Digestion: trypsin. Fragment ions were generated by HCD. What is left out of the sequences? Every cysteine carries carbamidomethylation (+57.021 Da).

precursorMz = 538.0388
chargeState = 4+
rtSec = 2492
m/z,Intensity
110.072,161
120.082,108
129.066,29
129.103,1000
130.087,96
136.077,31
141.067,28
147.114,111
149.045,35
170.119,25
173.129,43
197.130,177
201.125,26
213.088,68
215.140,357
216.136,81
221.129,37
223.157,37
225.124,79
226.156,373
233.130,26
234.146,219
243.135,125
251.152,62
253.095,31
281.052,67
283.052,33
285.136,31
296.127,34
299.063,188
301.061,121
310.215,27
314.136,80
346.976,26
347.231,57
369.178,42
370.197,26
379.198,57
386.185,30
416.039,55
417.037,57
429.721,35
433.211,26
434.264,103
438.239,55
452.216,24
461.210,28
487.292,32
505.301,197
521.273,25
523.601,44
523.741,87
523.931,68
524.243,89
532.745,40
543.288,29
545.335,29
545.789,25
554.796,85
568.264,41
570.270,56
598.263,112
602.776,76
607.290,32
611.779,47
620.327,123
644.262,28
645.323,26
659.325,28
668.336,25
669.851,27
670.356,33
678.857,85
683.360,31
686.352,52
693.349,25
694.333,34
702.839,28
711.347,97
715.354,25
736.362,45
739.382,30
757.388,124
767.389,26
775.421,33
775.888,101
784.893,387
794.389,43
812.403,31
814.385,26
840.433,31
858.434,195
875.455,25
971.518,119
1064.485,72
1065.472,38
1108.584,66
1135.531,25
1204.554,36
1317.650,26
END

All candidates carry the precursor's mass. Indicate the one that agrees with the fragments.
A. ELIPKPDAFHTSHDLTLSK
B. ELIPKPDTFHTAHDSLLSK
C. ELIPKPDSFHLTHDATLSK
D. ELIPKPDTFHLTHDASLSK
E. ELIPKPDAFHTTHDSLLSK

ELIPKPDTFHLTHDASLSK, listed as D.

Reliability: near certain
Annotation:
ion	m/z
y1-H2O+	129.103
y14++	784.893
int. PK	226.156
a2+	215.140
y2+	234.146
y5+	505.301
y8+	858.434
imm(H)	110.072
b2+	243.135
y7+	757.388
y6+	620.327
y9+	971.518
int. PDTFH	598.263
y1+	147.114
imm(F)	120.082
y4+	434.264
y14-H2O++	775.888
int. PDTFHL	711.347
y1-NH3+	130.087
y10++	554.796
y12++	678.857
y2-H2O+	216.136
int. PDT	314.136
b2-H2O+	225.124
int. PD	213.088
y14+++ 13C	523.931
y10+	1108.584
int. HL	251.152
y3+	347.231
y7++	379.198
int. PKPD	438.239
int. PKPDTF	686.352
y13++	736.362
y14+++	523.601
int. SL-CO	173.129
int. HL-CO	223.157
y8++	429.721
int. PDT-H2O	296.127
y12-H2O++ 13C	670.356
y5-H2O+	487.292
int. HD	253.095
y8-H2O+	840.433
int. FH	285.136
int. TFH	386.185
y7-H2O+	739.382
y12-H2O++	669.851
int. SL	201.125
y10+++	370.197
y10-H2O++	545.789